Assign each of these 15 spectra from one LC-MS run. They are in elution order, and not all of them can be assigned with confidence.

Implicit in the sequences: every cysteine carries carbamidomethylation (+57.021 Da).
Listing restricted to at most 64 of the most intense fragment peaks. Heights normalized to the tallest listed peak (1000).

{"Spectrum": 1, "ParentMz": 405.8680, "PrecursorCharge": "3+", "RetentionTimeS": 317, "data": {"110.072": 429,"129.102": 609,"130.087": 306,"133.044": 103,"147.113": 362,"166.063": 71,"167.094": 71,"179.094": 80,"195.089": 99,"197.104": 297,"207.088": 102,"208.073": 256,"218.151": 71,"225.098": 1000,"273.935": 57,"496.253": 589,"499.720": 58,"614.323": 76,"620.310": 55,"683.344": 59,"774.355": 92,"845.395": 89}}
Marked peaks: 110.072 [immonium H], 129.102 [y1-H2O+], 130.087 [y1-NH3+], 133.044 [immonium C(cam)], 147.113 [y1+], 197.104 [a2+], 207.088 [b2-H2O+], 218.151 [y2+], 225.098 [b2+], 496.253 [y8++], 499.720 [b8++], 620.310 [y5+]
ID: SHTNRLECAK [fairly high, 90%]
Monoisotopic mass: 1214.5826 Da | Error: -0.4 ppm | Explained intensity: 81% | Cleavages seen: 4 of 9 | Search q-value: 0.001 | Source protein: Extracellular matrix protein 1 (ECM1, Q16610) | Species: Homo sapiens

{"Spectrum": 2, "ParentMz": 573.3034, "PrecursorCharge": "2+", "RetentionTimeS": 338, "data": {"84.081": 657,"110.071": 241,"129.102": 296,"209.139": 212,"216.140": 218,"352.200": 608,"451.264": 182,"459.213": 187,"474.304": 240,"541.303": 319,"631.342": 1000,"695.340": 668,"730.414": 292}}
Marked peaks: 110.071 [immonium H], 352.200 [b3+], 451.264 [b4+], 459.213 [y3+], 541.303 [parent-CH4SO++], 631.342 [y5-CH4SO+], 695.340 [y5+], 730.414 [y6-CH4SO+]
ID: ITHVHVHM[Oxidation]R [fairly high, 90%]
Monoisotopic mass: 1144.5924 Da | Error: -0.1 ppm | Explained intensity: 68% | Cleavages seen: 3 of 8 | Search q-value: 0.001 | Source protein: Vitamin K-dependent protein Z (PROZ, P22891) | Species: Homo sapiens

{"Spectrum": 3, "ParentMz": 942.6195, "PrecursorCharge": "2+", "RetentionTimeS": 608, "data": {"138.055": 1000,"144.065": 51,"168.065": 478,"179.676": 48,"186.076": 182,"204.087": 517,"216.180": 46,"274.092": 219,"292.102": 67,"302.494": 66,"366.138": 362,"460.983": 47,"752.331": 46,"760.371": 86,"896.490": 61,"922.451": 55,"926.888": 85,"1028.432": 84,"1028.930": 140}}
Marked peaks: none made
ID: no confident match

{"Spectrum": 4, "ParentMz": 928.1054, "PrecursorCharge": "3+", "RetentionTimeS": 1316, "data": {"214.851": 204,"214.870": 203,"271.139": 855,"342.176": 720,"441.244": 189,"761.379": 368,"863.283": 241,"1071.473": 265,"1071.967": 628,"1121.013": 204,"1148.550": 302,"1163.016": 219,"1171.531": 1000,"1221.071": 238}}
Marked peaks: 271.139 [b3+], 342.176 [b4+], 441.244 [b5+], 761.379 [y6+], 1071.473 [y18++], 1071.967 [y18++ isotope], 1121.013 [y19++], 1148.550 [y10+], 1163.016 [y20-NH3++], 1171.531 [y20++], 1221.071 [y21++]
ID: GNVAVTVSGHTCQHWSAQTPHTHNR [fairly high, 90%]
Monoisotopic mass: 2781.2902 Da | Error: +1.5 ppm | Explained intensity: 88% | Cleavages seen: 7 of 24 | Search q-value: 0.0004 | Source protein: Plasminogen (PLG, P00747) | Species: Homo sapiens

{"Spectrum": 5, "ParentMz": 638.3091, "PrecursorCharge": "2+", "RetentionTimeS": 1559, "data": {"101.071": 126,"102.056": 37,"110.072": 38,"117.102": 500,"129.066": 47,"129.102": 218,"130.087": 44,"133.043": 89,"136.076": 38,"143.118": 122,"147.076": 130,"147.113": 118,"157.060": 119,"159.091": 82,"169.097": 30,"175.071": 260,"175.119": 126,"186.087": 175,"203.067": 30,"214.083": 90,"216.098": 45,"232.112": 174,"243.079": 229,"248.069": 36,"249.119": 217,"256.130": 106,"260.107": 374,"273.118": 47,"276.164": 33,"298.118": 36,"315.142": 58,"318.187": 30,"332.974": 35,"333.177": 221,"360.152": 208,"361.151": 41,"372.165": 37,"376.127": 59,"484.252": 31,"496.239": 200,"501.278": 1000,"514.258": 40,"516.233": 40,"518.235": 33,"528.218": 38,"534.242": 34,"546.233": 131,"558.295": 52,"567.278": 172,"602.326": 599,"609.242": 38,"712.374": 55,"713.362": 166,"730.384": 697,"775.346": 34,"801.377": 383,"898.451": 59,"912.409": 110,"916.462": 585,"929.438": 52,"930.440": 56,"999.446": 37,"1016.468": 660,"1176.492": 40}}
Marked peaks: 101.071 [immonium Q], 129.066 [internal GA], 147.076 [a2+], 157.060 [b2-H2O+], 159.091 [immonium W], 175.071 [b2+], 175.119 [y1+], 186.087 [internal GQ], 214.083 [b3-H2O+], 256.130 [internal TPG], 273.118 [internal SGQ], 276.164 [y2+], 360.152 [b4+], 372.165 [internal GQW], 484.252 [y5-NH3+], 501.278 [y5+], 518.235 [a5+], 528.218 [b5-H2O+], 546.233 [b5+], 602.326 [y6+], 712.374 [y7-H2O+], 713.362 [y7-NH3+], 730.384 [y7+], 898.451 [y8-H2O+], 916.462 [y8+]
ID: SSGQWQTPGATR [high, 99%]
Monoisotopic mass: 1274.6004 Da | Error: +2.6 ppm | Explained intensity: 51% | Cleavages seen: 7 of 11 | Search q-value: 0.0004 | Source protein: Complement C2 (C2, P06681) | Species: Homo sapiens
Probable co-eluting peptide: VCSQYAAYGEK (2+), giving 147.113 [y1+], 260.107 [b2+], 333.177 [y3+], 496.239 [y4+], 567.278 [y5+], 801.377 [y7+], 929.438 [y8+], 1016.468 [y9+]

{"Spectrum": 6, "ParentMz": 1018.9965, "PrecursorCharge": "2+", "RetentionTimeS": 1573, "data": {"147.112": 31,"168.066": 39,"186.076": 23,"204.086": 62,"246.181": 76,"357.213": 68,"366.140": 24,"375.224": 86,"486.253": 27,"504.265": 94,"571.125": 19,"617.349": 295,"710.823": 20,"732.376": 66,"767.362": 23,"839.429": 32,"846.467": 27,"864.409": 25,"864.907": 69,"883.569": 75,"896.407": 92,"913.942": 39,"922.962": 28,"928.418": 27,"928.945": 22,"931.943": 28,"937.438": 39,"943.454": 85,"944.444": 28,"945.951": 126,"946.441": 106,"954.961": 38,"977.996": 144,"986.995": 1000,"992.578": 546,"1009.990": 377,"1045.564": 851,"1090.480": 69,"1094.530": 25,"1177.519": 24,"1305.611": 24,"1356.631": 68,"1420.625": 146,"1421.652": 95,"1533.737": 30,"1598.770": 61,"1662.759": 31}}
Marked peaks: 147.112 [y1+], 246.181 [y2+], 357.213 [y3-H2O+], 375.224 [y3+], 486.253 [y4-H2O+], 504.265 [y4+], 617.349 [y5+], 710.823 [b12++], 732.376 [y6+], 767.362 [b13++], 839.429 [y14++], 896.407 [b15++], 937.438 [b16-NH3++], 943.454 [b8+], 945.951 [b16++], 986.995 [parent-CH4SO++], 1009.990 [parent-H2O++], 1090.480 [b9+], 1094.530 [y9+], 1177.519 [b10+], 1305.611 [b11+], 1356.631 [b12-CH4SO+], 1420.625 [b12+], 1533.737 [b13+], 1598.770 [b14-CH4SO+], 1662.759 [b14+]
ID: ETEGLRQEM[Oxidation]SKDLEEVK [high, 99%]
Monoisotopic mass: 2035.9732 Da | Error: +2.6 ppm | Explained intensity: 57% | Cleavages seen: 10 of 16 | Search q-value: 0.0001 | Source protein: Apolipoprotein A-I (APOA1, P02647) | Species: Homo sapiens

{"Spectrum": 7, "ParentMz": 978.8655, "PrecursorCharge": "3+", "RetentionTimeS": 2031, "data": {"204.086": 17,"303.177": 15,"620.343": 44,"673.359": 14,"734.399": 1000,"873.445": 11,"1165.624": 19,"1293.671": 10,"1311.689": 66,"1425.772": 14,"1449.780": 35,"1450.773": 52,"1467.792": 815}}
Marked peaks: 734.399 [b13++], 1449.780 [b13-H2O+], 1450.773 [b13-NH3+], 1467.792 [b13+]
ID: [Acetyl]-CPAGWKLLAMLALVLVVM[Oxidation]VWYSISR [low, 50%] / anything else [low, 50%]

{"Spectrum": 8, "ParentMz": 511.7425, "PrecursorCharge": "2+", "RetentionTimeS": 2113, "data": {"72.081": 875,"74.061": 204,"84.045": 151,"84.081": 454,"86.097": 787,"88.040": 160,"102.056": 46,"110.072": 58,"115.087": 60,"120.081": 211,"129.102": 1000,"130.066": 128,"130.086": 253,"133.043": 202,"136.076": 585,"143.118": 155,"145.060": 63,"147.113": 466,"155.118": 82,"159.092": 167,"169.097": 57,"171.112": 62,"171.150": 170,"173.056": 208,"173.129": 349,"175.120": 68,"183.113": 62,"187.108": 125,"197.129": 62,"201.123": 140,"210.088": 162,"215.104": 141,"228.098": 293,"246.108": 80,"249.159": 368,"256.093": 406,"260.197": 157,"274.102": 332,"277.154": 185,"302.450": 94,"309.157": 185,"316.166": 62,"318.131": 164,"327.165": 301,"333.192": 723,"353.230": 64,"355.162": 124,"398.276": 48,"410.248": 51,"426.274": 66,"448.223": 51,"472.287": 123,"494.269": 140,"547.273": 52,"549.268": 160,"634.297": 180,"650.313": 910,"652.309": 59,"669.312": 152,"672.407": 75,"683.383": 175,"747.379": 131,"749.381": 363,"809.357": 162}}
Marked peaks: 72.081 [immonium V], 74.061 [immonium T], 84.081 [immonium K-NH3], 88.040 [a1+], 129.102 [y1-H2O+], 130.086 [y1-NH3+], 145.060 [a2+], 147.113 [y1+], 159.092 [immonium W], 173.056 [b2+], 246.108 [a3+], 256.093 [b3-H2O+], 274.102 [b3+], 316.166 [y2-NH3+], 318.131 [internal TTD], 333.192 [y2+], 355.162 [b4-H2O+], 448.223 [y3+], 549.268 [y4+], 650.313 [y5+], 749.381 [y6+]
ID: DGTVTTDWK [high, 99%]
Monoisotopic mass: 1021.4716 Da | Error: -1.2 ppm | Explained intensity: 51% | Cleavages seen: 7 of 8 | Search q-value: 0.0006 | Source protein: von Willebrand factor (VWF, P04275) | Species: Homo sapiens

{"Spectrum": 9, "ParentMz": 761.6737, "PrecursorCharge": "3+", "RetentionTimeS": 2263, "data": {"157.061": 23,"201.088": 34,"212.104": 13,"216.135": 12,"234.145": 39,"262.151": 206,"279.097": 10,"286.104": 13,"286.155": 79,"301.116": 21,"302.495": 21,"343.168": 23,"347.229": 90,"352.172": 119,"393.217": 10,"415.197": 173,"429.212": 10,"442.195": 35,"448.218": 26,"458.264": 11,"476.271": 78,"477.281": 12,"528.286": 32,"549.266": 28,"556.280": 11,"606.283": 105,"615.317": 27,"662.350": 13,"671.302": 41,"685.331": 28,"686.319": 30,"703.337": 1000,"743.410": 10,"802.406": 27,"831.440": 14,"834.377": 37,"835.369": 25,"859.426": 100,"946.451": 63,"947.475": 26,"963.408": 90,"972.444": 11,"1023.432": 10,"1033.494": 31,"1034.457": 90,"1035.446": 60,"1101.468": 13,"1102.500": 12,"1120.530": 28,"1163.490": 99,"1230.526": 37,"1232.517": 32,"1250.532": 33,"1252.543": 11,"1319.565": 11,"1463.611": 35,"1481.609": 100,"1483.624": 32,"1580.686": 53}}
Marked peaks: 201.088 [internal EA], 262.151 [y2+], 343.168 [y7-H2O++], 352.172 [y7++], 393.217 [b3+], 442.195 [internal PGTAD], 448.218 [y4+], 528.286 [a4+], 549.266 [y5+], 556.280 [b4+], 606.283 [y6+], 685.331 [y7-H2O+], 686.319 [y7-NH3+], 703.337 [y7+], 802.406 [y8+], 859.426 [y9+], 946.451 [y10+], 1033.494 [y11+], 1102.500 [y12-H2O+], 1120.530 [y12+], 1232.517 [b10-NH3+], 1463.611 [b13-NH3+]
ID: KYTYNYEAESSSGVPGTADSR at M+1 [fairly high, 90%]
Monoisotopic mass: 2281.0135 Da | Explained intensity: 58% | Cleavages seen: 12 of 20

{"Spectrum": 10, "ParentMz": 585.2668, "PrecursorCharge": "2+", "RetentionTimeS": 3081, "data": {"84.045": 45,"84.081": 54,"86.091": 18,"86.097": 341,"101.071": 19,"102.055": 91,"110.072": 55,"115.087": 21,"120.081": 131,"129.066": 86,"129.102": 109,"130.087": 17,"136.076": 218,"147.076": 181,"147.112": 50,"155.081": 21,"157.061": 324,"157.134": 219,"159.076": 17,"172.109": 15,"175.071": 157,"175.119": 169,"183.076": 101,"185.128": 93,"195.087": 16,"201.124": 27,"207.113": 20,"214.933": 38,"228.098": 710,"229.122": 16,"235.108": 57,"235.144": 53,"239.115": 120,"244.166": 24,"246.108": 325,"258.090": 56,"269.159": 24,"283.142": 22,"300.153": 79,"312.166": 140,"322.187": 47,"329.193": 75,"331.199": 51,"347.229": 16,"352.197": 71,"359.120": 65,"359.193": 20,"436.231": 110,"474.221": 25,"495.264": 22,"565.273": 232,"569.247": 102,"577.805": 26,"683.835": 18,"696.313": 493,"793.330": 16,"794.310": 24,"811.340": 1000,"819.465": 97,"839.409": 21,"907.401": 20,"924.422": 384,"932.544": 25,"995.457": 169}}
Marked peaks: 84.045 [immonium E-H2O], 86.097 [immonium L/I], 102.055 [immonium E], 120.081 [immonium F], 147.076 [a2+], 157.061 [b2-H2O+], 157.134 [internal AL-CO], 159.076 [internal SA], 175.071 [b2+], 175.119 [y1+], 185.128 [internal AL], 228.098 [b3-H2O+], 246.108 [b3+], 300.153 [internal ALD], 322.187 [y2+], 331.199 [a4+], 359.193 [b4+], 436.231 [y3+], 474.221 [b5+], 565.273 [y4+], 696.313 [y5+], 793.330 [y6-H2O+], 794.310 [y6-NH3+], 811.340 [y6+], 907.401 [y7-NH3+], 924.422 [y7+], 995.457 [y8+]
ID: SSALDMENFR [high, 99%]
Monoisotopic mass: 1168.5183 Da | Error: +0.7 ppm | Explained intensity: 74% | Cleavages seen: 8 of 9 | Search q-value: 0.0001 | Source protein: Inter-alpha-trypsin inhibitor heavy chain H2 (ITIH2, P19823) | Species: Homo sapiens

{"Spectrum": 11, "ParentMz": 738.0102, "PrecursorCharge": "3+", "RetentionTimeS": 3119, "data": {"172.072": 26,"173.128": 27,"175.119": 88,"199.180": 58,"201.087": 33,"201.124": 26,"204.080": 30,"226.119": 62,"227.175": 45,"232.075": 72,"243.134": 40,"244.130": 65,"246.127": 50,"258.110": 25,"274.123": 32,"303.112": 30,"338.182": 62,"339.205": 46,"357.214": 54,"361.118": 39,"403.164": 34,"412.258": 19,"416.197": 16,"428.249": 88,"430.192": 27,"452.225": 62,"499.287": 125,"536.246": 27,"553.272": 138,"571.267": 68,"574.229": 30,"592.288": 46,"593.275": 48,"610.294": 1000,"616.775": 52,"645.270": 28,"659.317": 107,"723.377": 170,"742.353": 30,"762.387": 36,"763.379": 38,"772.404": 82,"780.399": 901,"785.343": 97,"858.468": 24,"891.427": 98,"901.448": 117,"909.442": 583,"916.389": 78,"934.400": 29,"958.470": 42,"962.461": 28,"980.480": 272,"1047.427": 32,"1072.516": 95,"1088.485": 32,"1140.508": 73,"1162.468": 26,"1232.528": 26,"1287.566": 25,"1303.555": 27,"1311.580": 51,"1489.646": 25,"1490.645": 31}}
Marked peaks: 172.072 [internal GN], 175.119 [y1+], 201.087 [internal AE], 204.080 [internal AC-CO], 226.119 [b2-H2O+], 232.075 [internal AC], 243.134 [internal LE], 244.130 [b2+], 246.127 [internal CL-CO], 258.110 [internal AEG], 274.123 [internal CL], 303.112 [internal AAC], 338.182 [y2+], 339.205 [b3-H2O+], 357.214 [b3+], 361.118 [internal CAE], 403.164 [internal CLE], 416.197 [internal LAAC], 428.249 [b4+], 452.225 [y3+], 499.287 [b5+], 536.246 [y4-NH3+], 553.272 [y4+], 592.288 [y5-H2O+], 593.275 [y5-NH3+], 610.294 [y5+], 616.775 [b11++], 659.317 [b6+], 723.377 [y6+], 762.387 [y7-H2O+], 763.379 [y7-NH3+], 772.404 [b7+], 780.399 [y7+], 891.427 [y8-H2O+], 901.448 [b8+], 909.442 [y8+], 958.470 [b9+], 962.461 [y9-H2O+], 980.480 [y9+], 1072.516 [b10+], 1140.508 [y10+], 1232.528 [b11+], 1311.580 [y12+], 1489.646 [b14+], 1490.645 [b14+ isotope]
ID: DKLAACLEGNCAEGLGTNYR [high, 99%]
Monoisotopic mass: 2211.0049 Da | Error: +1.8 ppm | Explained intensity: 88% | Cleavages seen: 18 of 19 | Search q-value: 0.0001 | Source protein: Prothrombin (F2, P00734) | Species: Homo sapiens

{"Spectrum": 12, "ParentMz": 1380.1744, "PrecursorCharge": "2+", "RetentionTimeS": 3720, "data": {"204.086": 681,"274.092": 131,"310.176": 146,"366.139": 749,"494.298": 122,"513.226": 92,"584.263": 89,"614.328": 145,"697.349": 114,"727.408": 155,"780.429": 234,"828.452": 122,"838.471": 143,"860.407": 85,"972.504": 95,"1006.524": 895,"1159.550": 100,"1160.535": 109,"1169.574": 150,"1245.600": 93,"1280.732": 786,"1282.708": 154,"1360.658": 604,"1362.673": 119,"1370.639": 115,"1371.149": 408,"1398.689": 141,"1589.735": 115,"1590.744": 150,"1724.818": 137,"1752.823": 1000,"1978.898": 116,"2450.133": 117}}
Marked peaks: none made
ID: no reliable match

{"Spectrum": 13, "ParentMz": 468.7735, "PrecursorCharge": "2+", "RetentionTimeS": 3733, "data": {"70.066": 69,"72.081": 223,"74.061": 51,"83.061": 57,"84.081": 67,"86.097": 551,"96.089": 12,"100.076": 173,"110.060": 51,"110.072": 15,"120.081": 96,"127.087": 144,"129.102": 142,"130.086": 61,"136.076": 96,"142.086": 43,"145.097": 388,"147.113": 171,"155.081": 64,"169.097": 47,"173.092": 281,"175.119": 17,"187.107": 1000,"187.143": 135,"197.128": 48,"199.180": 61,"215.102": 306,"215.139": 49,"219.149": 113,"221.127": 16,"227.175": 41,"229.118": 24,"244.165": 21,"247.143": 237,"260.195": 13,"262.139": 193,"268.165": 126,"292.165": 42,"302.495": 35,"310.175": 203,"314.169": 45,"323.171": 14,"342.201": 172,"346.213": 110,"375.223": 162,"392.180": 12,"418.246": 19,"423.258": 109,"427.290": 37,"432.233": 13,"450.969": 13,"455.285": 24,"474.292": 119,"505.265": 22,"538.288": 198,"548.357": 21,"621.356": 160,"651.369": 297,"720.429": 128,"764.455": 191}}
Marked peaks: none made
ID: no confident match

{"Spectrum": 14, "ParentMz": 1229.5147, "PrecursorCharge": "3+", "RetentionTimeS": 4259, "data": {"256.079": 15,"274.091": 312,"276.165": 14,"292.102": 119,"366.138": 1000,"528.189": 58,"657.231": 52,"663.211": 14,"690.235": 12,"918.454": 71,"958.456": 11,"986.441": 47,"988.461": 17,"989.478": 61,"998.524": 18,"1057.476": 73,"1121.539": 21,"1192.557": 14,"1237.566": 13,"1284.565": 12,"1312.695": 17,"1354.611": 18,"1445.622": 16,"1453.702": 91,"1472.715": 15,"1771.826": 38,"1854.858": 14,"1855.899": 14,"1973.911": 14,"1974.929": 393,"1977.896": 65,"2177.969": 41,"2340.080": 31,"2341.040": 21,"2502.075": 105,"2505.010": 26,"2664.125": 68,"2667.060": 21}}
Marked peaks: none made
ID: unknown

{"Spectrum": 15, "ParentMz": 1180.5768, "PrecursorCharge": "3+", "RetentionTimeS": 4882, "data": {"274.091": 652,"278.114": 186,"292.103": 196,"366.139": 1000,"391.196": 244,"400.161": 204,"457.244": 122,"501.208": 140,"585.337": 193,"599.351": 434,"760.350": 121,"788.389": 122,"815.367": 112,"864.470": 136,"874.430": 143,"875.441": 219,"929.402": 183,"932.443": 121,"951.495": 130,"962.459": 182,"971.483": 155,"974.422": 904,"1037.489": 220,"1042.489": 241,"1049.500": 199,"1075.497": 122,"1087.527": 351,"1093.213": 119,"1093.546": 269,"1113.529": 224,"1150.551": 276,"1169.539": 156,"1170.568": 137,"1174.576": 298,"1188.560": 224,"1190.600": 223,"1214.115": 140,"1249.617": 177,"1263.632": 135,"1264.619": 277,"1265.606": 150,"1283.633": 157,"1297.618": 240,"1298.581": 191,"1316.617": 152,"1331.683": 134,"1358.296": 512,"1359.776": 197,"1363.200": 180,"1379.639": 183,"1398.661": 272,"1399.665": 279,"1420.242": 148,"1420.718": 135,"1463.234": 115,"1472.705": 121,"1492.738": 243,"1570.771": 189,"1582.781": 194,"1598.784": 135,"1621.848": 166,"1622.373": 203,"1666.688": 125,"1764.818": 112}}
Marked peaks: 391.196 [internal NIY], 400.161 [b3+], 457.244 [y3+], 501.208 [b4+], 585.337 [y4+], 815.367 [b7+], 874.430 [y7+], 929.402 [b8+], 962.459 [y16-H2O++], 971.483 [y16++], 1037.489 [y8+], 1042.489 [b9+], 1093.213 [y29+++], 1093.546 [y29+++ isotope], 1113.529 [b10+], 1170.568 [b11+], 1174.576 [parent-H2O+++], 1214.115 [y21++], 1249.617 [y22++], 1264.619 [y10+], 1265.606 [b12-H2O+], 1283.633 [b12+], 1363.200 [y24++], 1379.639 [y11+], 1420.718 [b26++], 1463.234 [y26++], 1492.738 [y12+], 1570.771 [y28++], 1598.784 [b15+]
ID: FDHTNSLNIAGLSLDFSSKLDNIYSSDKFYK [fairly high, 90%]
Monoisotopic mass: 3538.7256 Da | Error: -4.8 ppm | Explained intensity: 37% | Cleavages seen: 19 of 30 | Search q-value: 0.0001 | Source protein: Apolipoprotein B-100 (APOB, P04114) | Species: Homo sapiens

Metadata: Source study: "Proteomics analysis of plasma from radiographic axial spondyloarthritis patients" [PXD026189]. Species of origin: Homo sapiens. Plasma depleted of six abundant proteins (Hu6 affinity cartridge), short SDS-PAGE migration, single band excised, trypsin digestion, label-free LC-MS/MS on Q Exactive HF. The sample: material: depleted plasma; treatment: adalimumab; clinical group: axial spondyloarthritis, responder. The digestion used trypsin. The measurements were made on Q Exactive HF.